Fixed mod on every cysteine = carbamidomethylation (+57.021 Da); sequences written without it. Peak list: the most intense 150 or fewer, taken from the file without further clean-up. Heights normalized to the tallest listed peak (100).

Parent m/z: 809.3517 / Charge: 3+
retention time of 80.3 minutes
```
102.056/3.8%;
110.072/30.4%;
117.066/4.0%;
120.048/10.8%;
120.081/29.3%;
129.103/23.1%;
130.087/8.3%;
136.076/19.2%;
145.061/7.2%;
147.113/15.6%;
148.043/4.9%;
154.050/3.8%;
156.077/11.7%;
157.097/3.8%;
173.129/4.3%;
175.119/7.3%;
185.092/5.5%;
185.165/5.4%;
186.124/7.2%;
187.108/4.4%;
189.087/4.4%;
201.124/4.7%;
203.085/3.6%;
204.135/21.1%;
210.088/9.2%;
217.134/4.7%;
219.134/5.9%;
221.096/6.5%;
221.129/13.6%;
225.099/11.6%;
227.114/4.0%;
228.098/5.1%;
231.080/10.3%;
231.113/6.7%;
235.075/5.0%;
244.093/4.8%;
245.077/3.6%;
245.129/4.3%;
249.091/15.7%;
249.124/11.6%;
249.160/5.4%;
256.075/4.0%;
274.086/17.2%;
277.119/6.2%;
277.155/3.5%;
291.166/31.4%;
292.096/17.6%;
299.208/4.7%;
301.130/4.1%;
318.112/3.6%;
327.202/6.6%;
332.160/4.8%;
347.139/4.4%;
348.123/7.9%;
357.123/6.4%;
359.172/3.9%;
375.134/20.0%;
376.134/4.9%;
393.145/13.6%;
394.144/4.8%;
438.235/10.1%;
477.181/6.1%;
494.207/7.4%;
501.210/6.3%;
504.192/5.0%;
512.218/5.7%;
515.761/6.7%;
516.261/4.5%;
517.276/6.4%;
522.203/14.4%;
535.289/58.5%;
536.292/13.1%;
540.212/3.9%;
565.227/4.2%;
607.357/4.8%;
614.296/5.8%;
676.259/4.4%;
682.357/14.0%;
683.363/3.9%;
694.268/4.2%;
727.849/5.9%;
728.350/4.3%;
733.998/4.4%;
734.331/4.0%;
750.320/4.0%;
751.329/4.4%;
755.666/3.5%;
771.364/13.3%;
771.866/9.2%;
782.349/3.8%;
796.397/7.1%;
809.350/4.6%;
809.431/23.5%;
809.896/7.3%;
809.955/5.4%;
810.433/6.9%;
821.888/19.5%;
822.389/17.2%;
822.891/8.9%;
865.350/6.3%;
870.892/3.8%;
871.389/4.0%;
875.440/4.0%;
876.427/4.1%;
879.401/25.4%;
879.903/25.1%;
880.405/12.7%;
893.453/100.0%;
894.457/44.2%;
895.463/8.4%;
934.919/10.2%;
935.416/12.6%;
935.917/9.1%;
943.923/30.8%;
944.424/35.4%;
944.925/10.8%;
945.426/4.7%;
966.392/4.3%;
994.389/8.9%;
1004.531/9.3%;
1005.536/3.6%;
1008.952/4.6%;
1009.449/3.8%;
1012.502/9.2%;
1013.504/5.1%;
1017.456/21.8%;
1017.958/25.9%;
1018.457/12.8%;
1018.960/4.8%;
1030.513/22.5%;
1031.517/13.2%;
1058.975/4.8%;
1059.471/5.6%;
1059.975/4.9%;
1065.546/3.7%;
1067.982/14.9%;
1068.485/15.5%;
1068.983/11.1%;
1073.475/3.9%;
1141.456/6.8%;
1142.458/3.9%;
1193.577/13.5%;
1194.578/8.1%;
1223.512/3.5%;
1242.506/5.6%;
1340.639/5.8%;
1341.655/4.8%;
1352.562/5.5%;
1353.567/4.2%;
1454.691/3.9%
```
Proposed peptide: GSM[+15.9949]TFEDTSNFYHPNFPFSGK (confident)
Modifications: oxidation on M3; Formula: C110H148N26O35S; Theoretical neutral mass: 2425.0321 Da; Matched intensity: 77%
Peak assignments: 893.453 is y8 | 535.289 is y5 | 894.457 is y8 13C | 944.424 is y16 2+ 13C | 291.166 is y3 | 943.923 is y16 2+ | 110.072 is imm H | 120.081 is imm F | 1017.958 is y17 2+ 13C | 879.401 is y15 2+ | 879.903 is y15 2+ 13C | 129.103 is y1-H2O | 1030.513 is y9 | 1017.456 is y17 2+ | 204.135 is y2 | 375.134 is b4-H2O | 821.888 is y14 2+ | 136.076 is imm Y | 292.096 is b3 | 822.389 is y14 2+ 13C | 274.086 is b3-H2O | 249.091 is M[+15.9949]T internal | 147.113 is y1 | 1068.485 is y18 2+ 13C | 1067.982 is y18 2+ | 522.203 is b5-H2O | 682.357 is y6 | 221.129 is TF-CO internal | 393.145 is b4 | 1193.577 is y10 | 771.364 is y13 2+ | 1031.517 is y9 13C | 536.292 is y5 13C | 1018.457 is y17 2+ 13C2 | 880.405 is y15 2+ 13C2 | 935.416 is y16-H2O 2+ 13C | 249.124 is TF internal | 1068.983 is y18 2+ 13C2 | 944.925 is y16 2+ 13C2 | 231.080 is M[+15.9949]T-H2O internal | 934.919 is y16-H2O 2+ | 438.235 is y4 | 771.866 is y13 2+ 13C | 1012.502 is y9-H2O | 935.917 is y16-H2O 2+ 13C2 | 822.891 is y14 2+ 13C2 | 895.463 is y8 13C2 | 130.087 is y1-NH3 | 1194.578 is y10 13C | 186.124 is y2-H2O | 145.061 is b2 | 796.397 is y7 | 515.761 is y9 2+ | 231.113 is TF-H2O internal | 221.096 is M[+15.9949]T-CO internal | 517.276 is y5-H2O | 277.119 is FE internal | 727.849 is y12 2+ | 1340.639 is y11 | 512.218 is a5 | 1059.471 is y18-H2O 2+ 13C | 1013.504 is y9-H2O 13C | 228.098 is b3-CH4SO | 235.075 is SM[+15.9949] internal | 376.134 is b4-H2O 13C | 1059.975 is y18-H2O 2+ 13C2 | 1018.960 is y17 2+ 13C3 | 1058.975 is y18-H2O 2+ | 332.160 is PFS internal | 217.134 is FP-CO internal | 945.426 is y16 2+ 13C3 | 809.350 is p 3+ | 1008.952 is y17-NH3 2+ | 516.261 is y9 2+ 13C | 187.108 is y2-NH3 | 189.087 is TS internal | 245.129 is FP internal | 728.350 is y12 2+ 13C | 301.130 is YH internal | 876.427 is y8-NH3 | 875.440 is y8-H2O | 117.066 is a2 | 540.212 is b5 | 1454.691 is y12 | 359.172 is PNF internal | 683.363 is y6 13C | 1009.449 is y17-NH3 2+ 13C | 102.056 is imm E | 245.077 is ED internal

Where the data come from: The specimen is from Homo sapiens. Experimental condition: material: saliva; clinical group: healthy; fraction: 3. Peptides were fragmented with HCD.